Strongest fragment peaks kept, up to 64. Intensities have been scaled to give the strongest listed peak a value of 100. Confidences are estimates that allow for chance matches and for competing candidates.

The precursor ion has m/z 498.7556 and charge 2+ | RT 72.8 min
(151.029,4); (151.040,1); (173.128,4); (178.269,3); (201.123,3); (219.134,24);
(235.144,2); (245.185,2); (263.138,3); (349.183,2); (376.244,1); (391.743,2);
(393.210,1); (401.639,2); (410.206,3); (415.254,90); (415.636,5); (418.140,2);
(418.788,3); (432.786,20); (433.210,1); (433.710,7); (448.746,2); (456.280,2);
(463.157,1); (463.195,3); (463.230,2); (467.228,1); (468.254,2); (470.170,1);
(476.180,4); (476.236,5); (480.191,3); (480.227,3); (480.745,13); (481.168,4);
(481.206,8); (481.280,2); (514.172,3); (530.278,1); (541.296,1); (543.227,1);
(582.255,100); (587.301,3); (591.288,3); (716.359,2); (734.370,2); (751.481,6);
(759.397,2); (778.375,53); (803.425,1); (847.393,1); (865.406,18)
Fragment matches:
y2-H2O: 201.123
y2: 219.134
a2: 235.144
b2: 263.138
b3: 410.206
y4: 415.254
b4: 467.228
y5: 530.278
b5: 582.255
y6: 587.301
y7-H2O: 716.359
y7: 734.370
b7: 778.375
b8-H2O: 847.393
b8: 865.406
Top hit: VYFGDPVSL
Assignment confidence: confident
Modifications: none | Molecular formula: C48H69N9O14 | Calculated monoisotopic mass: 995.4964 Da | Matched intensity: 70% | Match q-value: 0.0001 | Protein's organism: Homo sapiens | Observed mass: 995.497 Da | Residues the ladder does not order: V1-Y2, P6-V7

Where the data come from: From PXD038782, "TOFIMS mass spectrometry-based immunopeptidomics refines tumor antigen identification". Species of origin: Homo sapiens. Recorded for this sample: extract: HLA ligand immunoaffinity purification; method: Orbitrap Fusion Lumos DDA. Sample preparation did not include digestion with a protease. Peptide fragmentation: CID.